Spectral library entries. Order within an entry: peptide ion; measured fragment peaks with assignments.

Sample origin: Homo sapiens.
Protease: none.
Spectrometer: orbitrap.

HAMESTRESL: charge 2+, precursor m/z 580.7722
84.082 <858>
86.097 <812> = imm. L/I
110.072 <6665> = imm. H
129.103 <834>
136.087 <159>
138.067 <495>
164.082 <203>
181.109 <2415> = a2
209.104 <5474> = b2
240.134 <147>
322.134 <1136> = b3-H2O
340.144 <325> = b3
427.222 <292>
432.706 <188>
440.717 <238>
441.221 <359>
469.188 <252> = b4
475.250 <242>
513.259 <162>
563.269 <178>
605.324 <148> = y5
692.356 <1349> = y6
734.313 <140>
803.388 <198> = y7-H2O
821.400 <1891> = y7
835.409 <155>
839.352 <539>
881.427 <235>
910.391 <387>
952.440 <7954> = y8
966.519 <806>
994.514 <515>
997.497 <151>
1005.472 <199> = y9-H2O
1014.538 <334>
1023.478 <6548> = y9
1029.442 <912> = b9
1047.450 <1505>
1142.530 <2388>
1160.535 <10000> = parent
Reliability: 0.99